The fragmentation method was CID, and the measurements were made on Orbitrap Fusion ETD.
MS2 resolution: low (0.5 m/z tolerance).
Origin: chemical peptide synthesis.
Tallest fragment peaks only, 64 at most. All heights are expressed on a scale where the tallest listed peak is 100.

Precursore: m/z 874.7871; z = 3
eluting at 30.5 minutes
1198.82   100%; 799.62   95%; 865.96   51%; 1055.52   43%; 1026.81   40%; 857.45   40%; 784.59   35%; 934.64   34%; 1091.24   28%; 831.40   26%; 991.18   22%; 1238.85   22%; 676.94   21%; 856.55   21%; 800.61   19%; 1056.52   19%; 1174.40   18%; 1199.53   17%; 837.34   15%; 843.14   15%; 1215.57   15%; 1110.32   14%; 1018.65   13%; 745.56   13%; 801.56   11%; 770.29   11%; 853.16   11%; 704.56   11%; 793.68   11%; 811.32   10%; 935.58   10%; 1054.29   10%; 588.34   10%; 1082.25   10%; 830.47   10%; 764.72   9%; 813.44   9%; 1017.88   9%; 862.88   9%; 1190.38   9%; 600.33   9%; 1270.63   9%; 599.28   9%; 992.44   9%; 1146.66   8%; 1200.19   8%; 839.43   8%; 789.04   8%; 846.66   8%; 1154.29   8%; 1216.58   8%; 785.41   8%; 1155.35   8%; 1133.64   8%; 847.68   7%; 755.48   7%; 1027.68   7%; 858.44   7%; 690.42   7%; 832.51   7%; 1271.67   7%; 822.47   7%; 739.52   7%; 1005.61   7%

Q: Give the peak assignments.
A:
y5	588.34
y11(2+)	676.94
b12(2+)	704.56
y12(2+)	745.56
b7	755.48
b13(2+)	784.59
y20(3+)	799.62
y7-NH3	813.44
y7	830.47
y21(3+)	837.34
y15(2+)	934.64
y16(2+)	991.18
b9	1005.61
y17(2+)	1026.81
y9	1055.52
y9 13C	1056.52
y18(2+)	1091.24
b19(2+)	1110.32
b10	1133.64
b20(2+)	1174.40
y20(2+)	1198.82
y10	1215.57
y10 13C	1216.58
b21(2+)	1238.85
b11	1270.63
b11 13C	1271.67

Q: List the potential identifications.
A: LISQEALLHQHHC[+57.0215]PQLEALQEK (high)

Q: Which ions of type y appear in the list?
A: y5, y7, y9, y10, y11, y12, y15, y16, y17, y18, y20 and y21.

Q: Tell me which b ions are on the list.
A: b7, b9, b10, b11, b12, b13, b19, b20 and b21.

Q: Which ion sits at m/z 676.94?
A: That's y11(2+) at m/z 676.94, in other words the last 11 residues (HCPQLEALQEK), charge 2+.

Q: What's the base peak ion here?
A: The peak at m/z 1198.82 is y20(2+): the last 20 residues (SQEALLHQHHCPQLEALQEK), charge 2+.